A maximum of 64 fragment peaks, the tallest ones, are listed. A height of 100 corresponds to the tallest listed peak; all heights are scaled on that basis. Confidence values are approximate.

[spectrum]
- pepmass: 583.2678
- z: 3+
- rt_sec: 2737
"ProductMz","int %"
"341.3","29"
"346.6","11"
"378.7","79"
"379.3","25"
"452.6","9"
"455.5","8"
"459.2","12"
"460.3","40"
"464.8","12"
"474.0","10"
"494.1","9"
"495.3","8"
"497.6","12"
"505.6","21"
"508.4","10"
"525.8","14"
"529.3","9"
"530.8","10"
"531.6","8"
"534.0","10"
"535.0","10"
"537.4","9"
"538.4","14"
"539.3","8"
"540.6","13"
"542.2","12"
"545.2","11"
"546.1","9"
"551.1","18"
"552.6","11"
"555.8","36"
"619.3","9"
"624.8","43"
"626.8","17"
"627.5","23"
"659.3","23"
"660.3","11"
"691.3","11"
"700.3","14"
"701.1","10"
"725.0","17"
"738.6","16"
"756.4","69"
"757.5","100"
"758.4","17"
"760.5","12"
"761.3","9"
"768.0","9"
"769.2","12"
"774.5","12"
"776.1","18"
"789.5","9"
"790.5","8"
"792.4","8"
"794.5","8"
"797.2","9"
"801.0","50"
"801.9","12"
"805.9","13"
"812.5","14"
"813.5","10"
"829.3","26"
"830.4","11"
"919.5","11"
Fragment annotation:
378.7 → y6++
459.2 → y3
460.3 → y7++
545.2 → b9++
626.8 → y10++
659.3 → y5
660.3 → y5 M+1
700.3 → y11++
756.4 → y6
757.5 → y12++
801.0 → y13++
829.3 → b7
830.4 → b7 M+1
919.5 → y7
Likeliest peptide: FSNM[Oxidation]LGYYPSIM[Oxidation]HR
How sure: 99%
Not ruled out: none in contention
Monoisotopic mass: 1746.7858 Da
Error: -2.4 ppm
Explained intensity: 42%
Observed mass: 1746.782 Da
Residues the ladder does not order: L5-Y7, S10-I11, M12-R14

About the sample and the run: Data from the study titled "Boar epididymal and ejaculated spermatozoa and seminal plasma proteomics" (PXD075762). Species sampled: Sus scrofa domesticus. The sample: strain: Pietrain; material: ejaculated spermatozoa; health: mature fertile; fraction: gel band 3; extract: SDS extraction, SDS-PAGE in-gel tryptic digest. Proteins were cut into peptides with trypsin. Recorded with CID fragmentation (instrument: LTQ Orbitrap Velos). Fragments were measured at unit resolution, so match them within 0.5 m/z.